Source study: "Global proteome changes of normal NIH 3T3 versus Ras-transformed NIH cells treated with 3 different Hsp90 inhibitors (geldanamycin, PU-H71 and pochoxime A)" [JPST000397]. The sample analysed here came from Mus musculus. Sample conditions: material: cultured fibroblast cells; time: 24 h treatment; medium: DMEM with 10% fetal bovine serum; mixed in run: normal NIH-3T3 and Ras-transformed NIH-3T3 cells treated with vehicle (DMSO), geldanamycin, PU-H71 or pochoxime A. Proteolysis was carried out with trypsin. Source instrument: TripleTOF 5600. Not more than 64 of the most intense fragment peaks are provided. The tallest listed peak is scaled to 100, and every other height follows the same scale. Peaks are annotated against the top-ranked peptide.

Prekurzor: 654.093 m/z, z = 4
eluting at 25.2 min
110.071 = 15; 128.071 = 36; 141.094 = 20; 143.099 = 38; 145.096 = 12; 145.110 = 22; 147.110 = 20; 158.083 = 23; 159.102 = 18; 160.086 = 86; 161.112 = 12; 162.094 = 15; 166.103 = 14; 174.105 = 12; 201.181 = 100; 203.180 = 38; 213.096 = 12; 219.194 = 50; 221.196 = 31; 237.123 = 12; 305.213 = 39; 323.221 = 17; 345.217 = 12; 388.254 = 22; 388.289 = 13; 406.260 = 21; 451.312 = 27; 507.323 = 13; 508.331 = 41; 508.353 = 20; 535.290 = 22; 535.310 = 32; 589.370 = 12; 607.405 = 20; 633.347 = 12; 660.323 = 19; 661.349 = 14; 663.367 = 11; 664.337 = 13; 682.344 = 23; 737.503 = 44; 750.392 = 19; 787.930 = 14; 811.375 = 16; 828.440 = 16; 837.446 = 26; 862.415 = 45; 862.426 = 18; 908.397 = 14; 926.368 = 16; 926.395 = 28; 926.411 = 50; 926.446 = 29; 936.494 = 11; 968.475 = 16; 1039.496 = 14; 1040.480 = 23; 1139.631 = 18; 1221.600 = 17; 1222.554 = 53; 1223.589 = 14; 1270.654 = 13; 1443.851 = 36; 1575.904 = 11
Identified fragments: intact tag (305.21); b1 (406.26); y1 (451.31); y2 (508.33); b2 (535.31); y3 (607.41); b3-H2O (664.34); b3 (682.34); int SK(+304.21)DD (750.39); y9^2+ (787.93); b4 (811.38); y5 (837.45); b5-H2O (908.40); b5 (926.41); b6 (1039.50); y8 (1443.85)
Top hit: (+304.21)-TEM(+15.99)EDLMSSK(+304.21)DDVGK(+304.21) - 0.99
Calculated monoisotopic mass: 2612.3441 Da | Matched intensity: 26% | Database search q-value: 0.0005 | Organism: Mus musculus | Observed mass: 2612.343 Da | Order not shown by the fragments: S8-K10